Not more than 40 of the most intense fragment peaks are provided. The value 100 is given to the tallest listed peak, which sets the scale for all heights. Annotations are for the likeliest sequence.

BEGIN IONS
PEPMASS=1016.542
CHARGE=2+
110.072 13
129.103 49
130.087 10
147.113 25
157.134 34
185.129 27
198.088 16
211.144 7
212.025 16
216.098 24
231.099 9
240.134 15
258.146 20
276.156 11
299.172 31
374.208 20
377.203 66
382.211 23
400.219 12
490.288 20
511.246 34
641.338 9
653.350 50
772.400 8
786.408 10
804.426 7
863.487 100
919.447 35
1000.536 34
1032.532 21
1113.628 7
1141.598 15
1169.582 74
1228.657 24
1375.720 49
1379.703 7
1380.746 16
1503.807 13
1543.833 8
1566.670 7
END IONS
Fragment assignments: 147.113 -> y1+, 276.156 -> y2+, 377.203 -> y3+, 490.288 -> y4+, 653.350 -> y5+, 863.487 -> y7+, 1000.536 -> y8+, 1113.628 -> y9+, 1228.657 -> y10+, 1375.720 -> y11+, 1503.807 -> y12+, 185.129 -> b2+, 299.172 -> b3+, 400.219 -> b4+, 804.426 -> b7+, 919.447 -> b8+, 1032.532 -> b9+, 129.103 -> y1-H2O+, 130.087 -> y1-NH3+, 258.146 -> y2-H2O+, 382.211 -> b4-H2O+, 511.246 -> b5-H2O+, 786.408 -> b7-H2O+, 157.134 -> a2+, 198.088 -> int(NT-H2O), 211.144 -> int(PI), 216.098 -> int(NT), 231.099 -> int(TE), 374.208 -> int(PIY), 110.072 -> Imm-H
Top candidate: ALNTEKFDIHPIYITEK
Probability: 0.99
Modifications: none; Theoretical neutral mass: 2031.0677 Da; Bonds covered: 14 of 16; Stretches of unproven order: A1-L2, P11-I12

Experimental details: Material from Bacillus subtilis subsp. subtilis str. 168 was analysed. Experimental condition: strain: 168. Enzyme used for proteolysis: trypsin. Instrument: Q Exactive.